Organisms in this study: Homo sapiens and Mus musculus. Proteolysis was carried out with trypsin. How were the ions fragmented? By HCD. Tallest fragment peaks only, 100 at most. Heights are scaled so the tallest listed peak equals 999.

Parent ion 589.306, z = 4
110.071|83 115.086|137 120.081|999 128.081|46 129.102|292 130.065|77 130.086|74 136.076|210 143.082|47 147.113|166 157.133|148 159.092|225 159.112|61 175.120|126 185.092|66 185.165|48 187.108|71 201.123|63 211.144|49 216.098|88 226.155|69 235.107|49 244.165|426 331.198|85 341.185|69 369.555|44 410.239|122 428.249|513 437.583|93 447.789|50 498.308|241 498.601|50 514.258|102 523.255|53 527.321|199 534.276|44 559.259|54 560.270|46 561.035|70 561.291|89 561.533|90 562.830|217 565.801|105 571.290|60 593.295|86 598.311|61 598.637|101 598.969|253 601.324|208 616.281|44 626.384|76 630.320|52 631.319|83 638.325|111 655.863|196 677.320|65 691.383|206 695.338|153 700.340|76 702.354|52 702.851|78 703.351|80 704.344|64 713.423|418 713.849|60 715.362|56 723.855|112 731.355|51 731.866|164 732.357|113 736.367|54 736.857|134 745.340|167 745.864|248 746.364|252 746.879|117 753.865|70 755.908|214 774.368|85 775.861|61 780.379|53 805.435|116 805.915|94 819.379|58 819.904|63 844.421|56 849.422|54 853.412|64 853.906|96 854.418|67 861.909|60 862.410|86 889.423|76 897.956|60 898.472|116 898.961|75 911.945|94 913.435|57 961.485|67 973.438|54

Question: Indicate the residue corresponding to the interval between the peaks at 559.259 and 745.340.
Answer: With a residue mass of 186.079, tryptophan (W) matches the gap of 186.081.

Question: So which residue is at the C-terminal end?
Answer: R, arginine.

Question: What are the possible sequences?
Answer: IPSNM[Oxidation]WVEAWETAKPVPARR
Confidence in the match: 0.99

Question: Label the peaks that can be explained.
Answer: 159.09: immonium W, 175.12: y1, 211.14: b2, 437.58: y11+++, 447.79: y8++, 498.31: y9++, 559.26: b5, 561.04: y19++++, 561.29: y19++++ iso1, 562.83: y10++, 655.86: y11++, 691.38: y12++, 715.36: y18+++, 745.34: b6, 755.91: y13++, 805.44: y14++, 898.47: y15++, 973.44: b8